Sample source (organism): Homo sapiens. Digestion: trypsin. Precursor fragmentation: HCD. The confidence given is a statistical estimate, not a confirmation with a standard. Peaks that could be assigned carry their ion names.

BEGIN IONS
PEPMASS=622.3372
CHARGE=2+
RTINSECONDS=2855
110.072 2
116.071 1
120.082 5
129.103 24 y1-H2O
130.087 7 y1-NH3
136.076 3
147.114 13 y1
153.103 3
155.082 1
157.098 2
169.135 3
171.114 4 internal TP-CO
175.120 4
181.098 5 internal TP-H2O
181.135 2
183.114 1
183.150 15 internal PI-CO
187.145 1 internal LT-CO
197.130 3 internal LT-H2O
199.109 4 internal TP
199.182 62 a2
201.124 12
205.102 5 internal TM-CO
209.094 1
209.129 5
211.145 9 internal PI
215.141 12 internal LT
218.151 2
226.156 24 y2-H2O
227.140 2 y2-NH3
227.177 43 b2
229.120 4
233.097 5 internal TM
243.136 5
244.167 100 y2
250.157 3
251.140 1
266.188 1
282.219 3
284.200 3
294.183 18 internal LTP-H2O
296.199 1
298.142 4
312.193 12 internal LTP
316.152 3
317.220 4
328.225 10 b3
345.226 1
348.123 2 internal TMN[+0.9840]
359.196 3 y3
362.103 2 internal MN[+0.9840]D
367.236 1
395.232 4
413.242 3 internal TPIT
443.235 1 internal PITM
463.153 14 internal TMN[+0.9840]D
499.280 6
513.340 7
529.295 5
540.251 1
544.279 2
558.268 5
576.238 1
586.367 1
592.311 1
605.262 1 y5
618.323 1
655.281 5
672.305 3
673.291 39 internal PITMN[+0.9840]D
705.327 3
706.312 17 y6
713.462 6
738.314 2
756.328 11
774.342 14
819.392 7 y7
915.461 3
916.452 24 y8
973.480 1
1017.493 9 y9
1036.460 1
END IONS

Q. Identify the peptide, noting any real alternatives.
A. {"LLTPITMN[+0.9840]DPK": "almost certain, 99%"}

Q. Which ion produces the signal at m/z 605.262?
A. Assignment for m/z 605.262: y5, i.e. the last 5 residues (MNDPK), charge 1+.

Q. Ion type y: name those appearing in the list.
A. y1, y2, y3, y5, y6, y7, y8 and y9.

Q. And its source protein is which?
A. Zinc finger imprinted 2 (ZIM2, Q9NZV7), residues 265 to 275.

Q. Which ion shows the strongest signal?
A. m/z 244.167 represents y2, namely the last 2 residues (PK), charge 1+.